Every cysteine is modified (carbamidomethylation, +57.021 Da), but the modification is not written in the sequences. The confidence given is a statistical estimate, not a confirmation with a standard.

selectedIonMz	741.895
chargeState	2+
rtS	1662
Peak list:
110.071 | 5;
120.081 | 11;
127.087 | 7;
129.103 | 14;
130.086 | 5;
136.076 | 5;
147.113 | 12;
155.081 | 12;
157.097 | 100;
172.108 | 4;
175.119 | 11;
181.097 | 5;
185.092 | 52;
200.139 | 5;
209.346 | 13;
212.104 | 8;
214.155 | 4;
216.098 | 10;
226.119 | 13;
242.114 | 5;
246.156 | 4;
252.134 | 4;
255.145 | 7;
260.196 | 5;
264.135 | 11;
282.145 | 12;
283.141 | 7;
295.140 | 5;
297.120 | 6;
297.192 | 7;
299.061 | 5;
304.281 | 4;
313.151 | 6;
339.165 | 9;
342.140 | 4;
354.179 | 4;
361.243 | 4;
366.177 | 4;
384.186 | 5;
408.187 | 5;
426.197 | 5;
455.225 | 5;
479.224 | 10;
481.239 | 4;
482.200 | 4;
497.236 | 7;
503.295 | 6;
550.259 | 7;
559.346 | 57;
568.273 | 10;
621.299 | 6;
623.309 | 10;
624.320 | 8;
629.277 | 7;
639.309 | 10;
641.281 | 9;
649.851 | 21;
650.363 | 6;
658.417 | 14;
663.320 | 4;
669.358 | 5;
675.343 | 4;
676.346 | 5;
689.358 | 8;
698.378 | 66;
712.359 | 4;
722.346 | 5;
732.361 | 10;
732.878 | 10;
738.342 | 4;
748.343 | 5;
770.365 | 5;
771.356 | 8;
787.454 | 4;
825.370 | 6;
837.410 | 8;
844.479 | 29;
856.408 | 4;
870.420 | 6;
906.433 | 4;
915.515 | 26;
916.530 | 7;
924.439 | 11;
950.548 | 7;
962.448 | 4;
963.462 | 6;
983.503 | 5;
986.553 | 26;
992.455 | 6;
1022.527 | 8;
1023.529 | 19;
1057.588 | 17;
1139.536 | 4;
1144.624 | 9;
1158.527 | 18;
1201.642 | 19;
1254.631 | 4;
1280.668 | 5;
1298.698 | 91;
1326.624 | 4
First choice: SPPGSAAAGEVPTTIK (prob. 0.99)
Mods: none; Monoisotopic mass: 1481.7726 Da; Protein's organism: Toxoplasma gondii; Precursor neutral mass: 1481.775 Da; Order not shown by the fragments: P12-T13
Interpreted peaks: y1-18 = 129.103, y1-17 = 130.086, y1 = 147.113, a2 = 157.097, b2 = 185.092, int(GSA) = 216.098, int(PGS) = 242.114, int(PPG) = 252.134, y2 = 260.196, b3-18 = 264.135, b3 = 282.145, int(PGSA) = 313.151, b4 = 339.165, y3 = 361.243, int(PGSAA) = 384.186, b5-18 = 408.187, b5 = 426.197, int(PGSAAA) = 455.225, b6-18 = 479.224, int(PPGSAA) = 481.239, b6 = 497.236, b7-18 = 550.259, y5 = 559.346, b7 = 568.273, b8-18 = 621.299, b8 = 639.309, y14(2+) = 649.851, y6 = 658.417, y15(2+) = 698.378, y7 = 787.454, b10 = 825.370, y8 = 844.479, b11-18 = 906.433, y9 = 915.515, b11 = 924.439, y10 = 986.553, y11 = 1057.588, y12 = 1144.624, y13 = 1201.642, y14 = 1298.698
Probably co-isolated: GPGAAGVLGDTPHQATDGDGAVTR [z=3] - b2 = 155.081, y1 = 175.119, b3 = 212.104, b4 = 283.141, b5 = 354.179, y5 = 503.295, y7 = 675.343, y10 = 962.448

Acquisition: Source organism: Toxoplasma gondii GT1. The peptides result from digestion with trypsin. Data acquired on Q Exactive.